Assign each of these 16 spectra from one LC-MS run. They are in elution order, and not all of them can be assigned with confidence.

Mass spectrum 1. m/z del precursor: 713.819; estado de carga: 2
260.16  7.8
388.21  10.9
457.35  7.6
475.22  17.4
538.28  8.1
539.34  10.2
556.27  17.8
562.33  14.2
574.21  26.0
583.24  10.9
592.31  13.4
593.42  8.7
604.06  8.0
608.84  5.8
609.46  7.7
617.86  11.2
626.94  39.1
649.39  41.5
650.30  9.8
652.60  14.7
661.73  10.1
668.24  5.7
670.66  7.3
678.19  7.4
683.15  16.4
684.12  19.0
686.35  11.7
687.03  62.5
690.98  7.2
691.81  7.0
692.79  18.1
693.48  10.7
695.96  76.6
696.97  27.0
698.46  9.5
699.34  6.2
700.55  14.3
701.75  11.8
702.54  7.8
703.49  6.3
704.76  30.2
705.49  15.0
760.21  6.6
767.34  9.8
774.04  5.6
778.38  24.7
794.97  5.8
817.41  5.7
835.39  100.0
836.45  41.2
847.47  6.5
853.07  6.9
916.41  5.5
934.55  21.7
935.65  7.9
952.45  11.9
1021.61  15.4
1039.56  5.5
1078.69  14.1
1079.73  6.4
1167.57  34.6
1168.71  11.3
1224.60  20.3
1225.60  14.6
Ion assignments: none
Suggested sequence: no reliable match

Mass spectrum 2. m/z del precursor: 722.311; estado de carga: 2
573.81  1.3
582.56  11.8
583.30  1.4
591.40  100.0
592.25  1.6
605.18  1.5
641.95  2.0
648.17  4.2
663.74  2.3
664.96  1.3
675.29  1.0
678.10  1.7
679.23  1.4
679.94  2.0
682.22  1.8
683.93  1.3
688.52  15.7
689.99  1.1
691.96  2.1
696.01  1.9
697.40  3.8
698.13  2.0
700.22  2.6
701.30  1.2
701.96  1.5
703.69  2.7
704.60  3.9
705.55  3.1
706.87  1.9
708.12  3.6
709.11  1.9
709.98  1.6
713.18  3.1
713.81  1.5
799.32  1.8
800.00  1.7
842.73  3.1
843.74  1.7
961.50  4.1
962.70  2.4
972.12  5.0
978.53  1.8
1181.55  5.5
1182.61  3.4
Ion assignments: none
Suggested sequence: not identified

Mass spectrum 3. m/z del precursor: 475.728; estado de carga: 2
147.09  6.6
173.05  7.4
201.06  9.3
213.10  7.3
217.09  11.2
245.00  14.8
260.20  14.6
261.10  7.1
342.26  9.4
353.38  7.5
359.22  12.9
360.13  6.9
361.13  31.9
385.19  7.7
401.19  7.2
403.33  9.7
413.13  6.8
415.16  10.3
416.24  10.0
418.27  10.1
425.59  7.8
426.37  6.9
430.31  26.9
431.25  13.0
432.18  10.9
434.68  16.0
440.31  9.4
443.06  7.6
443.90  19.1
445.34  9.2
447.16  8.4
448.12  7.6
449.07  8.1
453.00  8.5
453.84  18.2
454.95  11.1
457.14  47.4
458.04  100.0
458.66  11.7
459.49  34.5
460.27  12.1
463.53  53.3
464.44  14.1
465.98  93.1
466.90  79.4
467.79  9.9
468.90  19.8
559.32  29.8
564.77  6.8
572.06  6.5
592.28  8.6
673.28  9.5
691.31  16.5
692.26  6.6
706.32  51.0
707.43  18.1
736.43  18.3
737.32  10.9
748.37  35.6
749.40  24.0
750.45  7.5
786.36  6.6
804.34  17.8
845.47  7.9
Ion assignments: 147.09: y1 +K; 260.20: y2 +I; 359.22: y3 +V; 430.31: y4 +A; 559.32: y5 +E; 706.32: y6 +M[Oxidation]; 418.27: y7++ +E; 245.00: b2 +DE; 592.28: b5 +M[Oxidation]EA; 691.31: b6 +V; 804.34: b7 +I; 342.26: y3-NH3; 673.28: b6-H2O; 786.36: b7-H2O; 217.09: a2; 692.26: b6 M+1; 707.43: y6 M+1
Suggested sequence: DEM[Oxidation]EAVIK
Estimated confidence: secure
Mods: oxidation on M3; Formula: C39H67N9O16S; Matched intensity: 23%; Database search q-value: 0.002

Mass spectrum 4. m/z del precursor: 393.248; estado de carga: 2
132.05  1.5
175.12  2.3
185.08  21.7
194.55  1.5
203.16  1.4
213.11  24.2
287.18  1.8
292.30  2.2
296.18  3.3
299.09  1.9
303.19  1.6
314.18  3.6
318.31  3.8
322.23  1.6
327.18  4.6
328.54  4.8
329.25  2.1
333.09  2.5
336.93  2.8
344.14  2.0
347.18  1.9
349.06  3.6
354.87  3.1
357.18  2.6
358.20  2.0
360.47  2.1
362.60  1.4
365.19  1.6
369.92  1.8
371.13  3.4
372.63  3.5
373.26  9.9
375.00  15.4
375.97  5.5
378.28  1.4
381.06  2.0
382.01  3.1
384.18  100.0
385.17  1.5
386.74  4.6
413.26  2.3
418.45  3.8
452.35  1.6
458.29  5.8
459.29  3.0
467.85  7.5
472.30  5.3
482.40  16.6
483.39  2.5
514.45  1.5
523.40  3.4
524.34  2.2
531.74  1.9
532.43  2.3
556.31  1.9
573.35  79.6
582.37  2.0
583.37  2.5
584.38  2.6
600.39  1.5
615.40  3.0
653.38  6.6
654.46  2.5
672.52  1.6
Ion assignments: 175.12: y1 +R; 373.26: y3 +PT; 472.30: y4 +V; 573.35: y5 +T; 213.11: b2 +IV; 314.18: b3 +T; 413.26: b4 +V; 296.18: b3-H2O; 185.08: a2; 482.40: a5; 583.37: a6; 384.18: p-H2O++
Suggested sequence: IVTVPTR
Estimated confidence: favoured

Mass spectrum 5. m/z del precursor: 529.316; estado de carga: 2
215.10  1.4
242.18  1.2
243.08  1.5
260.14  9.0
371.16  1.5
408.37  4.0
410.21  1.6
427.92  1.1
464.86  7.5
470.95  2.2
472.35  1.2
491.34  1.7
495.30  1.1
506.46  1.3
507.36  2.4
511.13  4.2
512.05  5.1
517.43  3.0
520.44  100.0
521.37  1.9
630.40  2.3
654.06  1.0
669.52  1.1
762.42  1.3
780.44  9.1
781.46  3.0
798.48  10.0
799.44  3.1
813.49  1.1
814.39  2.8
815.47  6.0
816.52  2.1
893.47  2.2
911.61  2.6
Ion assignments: 260.14: y2 +IK; 517.43: y4 +KE; 630.40: y5 +I; 815.47: y7 +GQ; 408.37: y7++; 464.86: y8++ +L; 410.21: b4-H2O; 780.44: b7-H2O; 893.47: b8-H2O; 798.48: b7 or y7-NH3; 520.44: p-H2O++; 816.52: y7 M+1
Suggested sequence: ELGQIKEIK
Estimated confidence: probable
Mods: none; Formula: C47H84N12O15; Matched intensity: 78%; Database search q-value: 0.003

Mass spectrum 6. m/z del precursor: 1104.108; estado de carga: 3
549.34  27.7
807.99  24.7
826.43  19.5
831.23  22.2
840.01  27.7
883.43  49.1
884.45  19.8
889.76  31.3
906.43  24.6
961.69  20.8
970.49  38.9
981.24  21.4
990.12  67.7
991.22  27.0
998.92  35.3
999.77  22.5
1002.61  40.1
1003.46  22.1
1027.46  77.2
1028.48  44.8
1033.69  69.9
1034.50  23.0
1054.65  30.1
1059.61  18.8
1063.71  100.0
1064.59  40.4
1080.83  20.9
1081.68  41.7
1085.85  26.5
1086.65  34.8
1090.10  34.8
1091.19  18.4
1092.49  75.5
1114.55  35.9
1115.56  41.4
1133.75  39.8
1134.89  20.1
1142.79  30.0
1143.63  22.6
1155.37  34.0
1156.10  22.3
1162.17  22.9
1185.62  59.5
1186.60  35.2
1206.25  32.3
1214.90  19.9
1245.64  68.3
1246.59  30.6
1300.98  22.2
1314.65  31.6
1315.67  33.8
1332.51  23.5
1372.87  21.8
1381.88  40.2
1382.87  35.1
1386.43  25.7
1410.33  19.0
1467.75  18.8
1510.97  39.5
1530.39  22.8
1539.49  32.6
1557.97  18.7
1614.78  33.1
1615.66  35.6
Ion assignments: none
Suggested sequence: unassigned

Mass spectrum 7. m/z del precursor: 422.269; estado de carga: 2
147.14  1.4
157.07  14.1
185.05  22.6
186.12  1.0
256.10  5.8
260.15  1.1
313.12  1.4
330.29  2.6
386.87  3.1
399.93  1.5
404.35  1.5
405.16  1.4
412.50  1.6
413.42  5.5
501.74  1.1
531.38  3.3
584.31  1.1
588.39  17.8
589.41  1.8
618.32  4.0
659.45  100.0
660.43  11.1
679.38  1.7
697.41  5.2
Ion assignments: 260.15: y2 +LK; 588.39: y6; 659.45: y7 +A; 330.29: y7++; 386.87: y8++ +L; 185.05: b2 +AL; 256.10: b3 +A; 584.31: b7; 697.41: b8 +L; 679.38: b8-H2O; 157.07: a2; 413.42: p-H2O++; 589.41: y6 M+1; 660.43: y7 M+1
Suggested sequence: ALAVATGLK
Estimated confidence: favoured
Competing matches: ALAEKIAK (outside chance)
More than one peptide fits the precursor and some of the fragments.

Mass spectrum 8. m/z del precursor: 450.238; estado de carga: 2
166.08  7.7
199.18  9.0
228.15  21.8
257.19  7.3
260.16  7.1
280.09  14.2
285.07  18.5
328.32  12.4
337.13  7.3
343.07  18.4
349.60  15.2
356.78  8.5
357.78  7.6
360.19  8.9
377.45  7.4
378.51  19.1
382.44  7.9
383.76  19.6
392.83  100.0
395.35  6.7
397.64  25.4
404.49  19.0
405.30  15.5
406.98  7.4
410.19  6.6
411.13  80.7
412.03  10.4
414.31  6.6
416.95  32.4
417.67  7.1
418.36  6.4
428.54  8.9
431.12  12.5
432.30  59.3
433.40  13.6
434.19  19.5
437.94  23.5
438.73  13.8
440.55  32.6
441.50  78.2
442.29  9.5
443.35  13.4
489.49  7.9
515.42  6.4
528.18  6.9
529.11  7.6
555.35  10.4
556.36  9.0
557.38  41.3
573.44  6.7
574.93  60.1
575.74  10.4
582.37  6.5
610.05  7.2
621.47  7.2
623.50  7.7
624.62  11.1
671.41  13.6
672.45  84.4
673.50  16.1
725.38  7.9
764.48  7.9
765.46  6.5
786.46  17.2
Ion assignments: none
Suggested sequence: no reliable match

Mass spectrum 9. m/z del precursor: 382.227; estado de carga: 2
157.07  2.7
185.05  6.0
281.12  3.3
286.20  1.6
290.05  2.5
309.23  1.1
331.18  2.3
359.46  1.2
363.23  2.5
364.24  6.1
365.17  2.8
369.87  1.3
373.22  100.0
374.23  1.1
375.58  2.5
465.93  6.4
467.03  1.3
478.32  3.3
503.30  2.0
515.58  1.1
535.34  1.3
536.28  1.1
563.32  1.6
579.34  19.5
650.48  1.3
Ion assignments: 331.18: y3 +GVR; 478.32: y4 +F; 579.34: y5 +T; 185.05: b2 +LA; 373.22: p-H2O++
Suggested sequence: LATFGVR
Estimated confidence: favoured

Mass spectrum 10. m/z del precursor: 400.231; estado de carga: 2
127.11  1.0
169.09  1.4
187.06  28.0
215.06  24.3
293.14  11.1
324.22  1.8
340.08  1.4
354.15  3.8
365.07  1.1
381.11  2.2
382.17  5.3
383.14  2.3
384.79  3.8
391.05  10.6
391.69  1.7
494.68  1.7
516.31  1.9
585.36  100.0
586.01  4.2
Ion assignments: none
Suggested sequence: none found

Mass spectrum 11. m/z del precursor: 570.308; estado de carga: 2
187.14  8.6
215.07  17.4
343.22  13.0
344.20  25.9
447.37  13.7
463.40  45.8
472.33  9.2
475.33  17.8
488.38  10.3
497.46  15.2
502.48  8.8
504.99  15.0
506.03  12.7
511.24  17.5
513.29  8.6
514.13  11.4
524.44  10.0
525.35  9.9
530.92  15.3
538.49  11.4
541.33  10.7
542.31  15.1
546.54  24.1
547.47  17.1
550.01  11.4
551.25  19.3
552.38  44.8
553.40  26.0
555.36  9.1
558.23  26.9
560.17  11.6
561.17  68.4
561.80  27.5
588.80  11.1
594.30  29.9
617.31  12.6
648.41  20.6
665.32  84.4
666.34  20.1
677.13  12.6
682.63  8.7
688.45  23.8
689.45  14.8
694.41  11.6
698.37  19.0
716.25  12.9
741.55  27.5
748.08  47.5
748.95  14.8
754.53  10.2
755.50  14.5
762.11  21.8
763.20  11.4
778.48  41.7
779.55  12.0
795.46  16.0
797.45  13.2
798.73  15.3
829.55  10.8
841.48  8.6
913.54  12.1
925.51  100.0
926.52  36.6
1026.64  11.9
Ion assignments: 594.30: y5; 665.32: y6 +A; 778.48: y7 +L; 925.51: y8 +F; 463.40: y8++; 1026.64: y9 +T; 215.07: b2 +IT; 475.33: b4 +FL; 344.20: b3-H2O; 187.14: a2; 447.37: a4; 561.17: p-H2O++; 666.34: y6 M+1; 779.55: y7 M+1; 926.52: y8 M+1
Suggested sequence: ITFLANDFAK
Estimated confidence: probable
Mods: none; Formula: C54H82N12O15; Matched intensity: 41%; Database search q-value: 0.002

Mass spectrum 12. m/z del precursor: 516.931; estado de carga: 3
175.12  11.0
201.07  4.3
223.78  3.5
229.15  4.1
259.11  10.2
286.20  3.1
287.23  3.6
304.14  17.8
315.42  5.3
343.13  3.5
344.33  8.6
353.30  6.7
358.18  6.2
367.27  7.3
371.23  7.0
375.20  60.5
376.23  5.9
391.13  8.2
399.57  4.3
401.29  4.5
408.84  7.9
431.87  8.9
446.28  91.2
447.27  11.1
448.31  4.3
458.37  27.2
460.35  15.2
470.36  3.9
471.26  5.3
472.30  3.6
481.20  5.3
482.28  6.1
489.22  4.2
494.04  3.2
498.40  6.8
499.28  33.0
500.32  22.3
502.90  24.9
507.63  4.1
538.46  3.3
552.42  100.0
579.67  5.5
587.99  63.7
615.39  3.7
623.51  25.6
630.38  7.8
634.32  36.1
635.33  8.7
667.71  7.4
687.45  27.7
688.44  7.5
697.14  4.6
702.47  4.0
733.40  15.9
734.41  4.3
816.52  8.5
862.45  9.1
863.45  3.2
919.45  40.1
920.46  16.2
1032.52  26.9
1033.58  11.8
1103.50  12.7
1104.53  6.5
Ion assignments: none
Suggested sequence: unidentified

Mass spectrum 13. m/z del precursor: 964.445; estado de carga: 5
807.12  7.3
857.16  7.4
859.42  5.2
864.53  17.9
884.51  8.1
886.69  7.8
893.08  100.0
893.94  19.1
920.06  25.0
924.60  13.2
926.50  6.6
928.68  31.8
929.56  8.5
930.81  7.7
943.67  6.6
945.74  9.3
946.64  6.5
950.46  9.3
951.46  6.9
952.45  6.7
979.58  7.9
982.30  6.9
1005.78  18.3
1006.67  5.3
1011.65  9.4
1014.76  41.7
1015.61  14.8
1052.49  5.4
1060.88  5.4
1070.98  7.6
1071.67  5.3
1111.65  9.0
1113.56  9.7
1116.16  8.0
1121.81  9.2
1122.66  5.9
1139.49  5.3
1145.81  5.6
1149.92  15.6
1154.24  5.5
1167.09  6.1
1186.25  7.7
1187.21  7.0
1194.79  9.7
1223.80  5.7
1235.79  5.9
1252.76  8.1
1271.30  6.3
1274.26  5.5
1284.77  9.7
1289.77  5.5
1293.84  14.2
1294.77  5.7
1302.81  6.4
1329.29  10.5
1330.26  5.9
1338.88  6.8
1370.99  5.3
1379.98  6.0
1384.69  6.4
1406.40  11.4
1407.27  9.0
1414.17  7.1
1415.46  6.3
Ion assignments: none
Suggested sequence: unknown

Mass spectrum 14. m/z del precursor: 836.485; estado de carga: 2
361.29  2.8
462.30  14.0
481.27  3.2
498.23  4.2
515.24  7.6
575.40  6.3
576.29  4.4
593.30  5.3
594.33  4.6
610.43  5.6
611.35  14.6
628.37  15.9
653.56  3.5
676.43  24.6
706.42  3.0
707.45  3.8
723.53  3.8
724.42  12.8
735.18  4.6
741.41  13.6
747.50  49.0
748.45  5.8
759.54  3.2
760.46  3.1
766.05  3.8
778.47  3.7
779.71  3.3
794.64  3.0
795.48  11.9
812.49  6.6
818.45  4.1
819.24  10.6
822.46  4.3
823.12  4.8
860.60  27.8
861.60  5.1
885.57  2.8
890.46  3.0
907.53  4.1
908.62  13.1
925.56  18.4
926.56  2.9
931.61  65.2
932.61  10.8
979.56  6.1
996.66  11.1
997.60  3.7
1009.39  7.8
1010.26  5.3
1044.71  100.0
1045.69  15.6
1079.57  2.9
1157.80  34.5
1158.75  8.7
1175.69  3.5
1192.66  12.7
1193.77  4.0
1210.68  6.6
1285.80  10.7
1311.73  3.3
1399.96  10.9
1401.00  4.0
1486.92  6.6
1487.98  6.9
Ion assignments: none
Suggested sequence: none found

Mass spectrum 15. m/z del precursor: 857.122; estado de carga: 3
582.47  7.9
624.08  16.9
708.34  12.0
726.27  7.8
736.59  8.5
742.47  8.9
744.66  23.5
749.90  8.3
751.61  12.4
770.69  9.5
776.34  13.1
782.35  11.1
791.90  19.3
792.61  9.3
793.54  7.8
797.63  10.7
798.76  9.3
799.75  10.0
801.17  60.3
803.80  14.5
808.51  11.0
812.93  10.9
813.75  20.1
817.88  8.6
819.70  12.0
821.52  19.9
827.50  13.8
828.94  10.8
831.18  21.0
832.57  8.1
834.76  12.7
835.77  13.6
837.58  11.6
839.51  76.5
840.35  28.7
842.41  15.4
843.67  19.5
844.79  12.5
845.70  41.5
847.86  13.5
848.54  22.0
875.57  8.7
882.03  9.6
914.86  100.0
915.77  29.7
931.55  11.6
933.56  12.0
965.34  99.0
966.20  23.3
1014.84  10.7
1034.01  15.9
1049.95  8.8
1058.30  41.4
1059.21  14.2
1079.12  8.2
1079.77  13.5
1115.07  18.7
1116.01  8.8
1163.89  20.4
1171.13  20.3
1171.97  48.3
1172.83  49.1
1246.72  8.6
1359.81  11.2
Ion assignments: 1246.72: y11; 624.08: y11++; 801.17: y14++ +ILE; 914.86: y16++ +PE; 965.34: y17++ +T; 1058.30: y18++ +W; 1115.07: y19++ +N; 1171.97: y20++ +N; 742.47: b6; 839.51: b7 +P; 812.93: b14++; 821.52: b7-H2O; 840.35: b7 M+1
Suggested sequence: ILNNWTPEILEDADSTIKDILR
Estimated confidence: probable
Mods: none; Formula: C114H185N29O38; Matched intensity: 42%; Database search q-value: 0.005

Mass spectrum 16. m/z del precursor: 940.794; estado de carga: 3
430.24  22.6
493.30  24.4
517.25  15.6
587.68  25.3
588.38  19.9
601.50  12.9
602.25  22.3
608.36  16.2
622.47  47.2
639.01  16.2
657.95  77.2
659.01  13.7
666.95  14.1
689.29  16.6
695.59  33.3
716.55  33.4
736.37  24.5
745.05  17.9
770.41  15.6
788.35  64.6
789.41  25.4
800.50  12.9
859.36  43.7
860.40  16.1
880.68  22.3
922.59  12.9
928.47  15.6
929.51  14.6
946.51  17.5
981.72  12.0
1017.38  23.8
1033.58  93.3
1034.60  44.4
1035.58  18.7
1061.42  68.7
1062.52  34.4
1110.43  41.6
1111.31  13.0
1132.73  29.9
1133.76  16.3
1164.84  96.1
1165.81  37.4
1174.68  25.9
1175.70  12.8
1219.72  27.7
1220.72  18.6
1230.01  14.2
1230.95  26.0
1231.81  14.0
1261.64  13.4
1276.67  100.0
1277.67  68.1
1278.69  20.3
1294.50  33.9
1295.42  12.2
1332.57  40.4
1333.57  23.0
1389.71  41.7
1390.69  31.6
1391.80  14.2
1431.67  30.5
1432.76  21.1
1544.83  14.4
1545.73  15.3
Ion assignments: none
Suggested sequence: no confident match

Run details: Digestion protease: trypsin. Instrument: LTQ Orbitrap Velos, CID. Fragment tolerance: 0.5 m/z.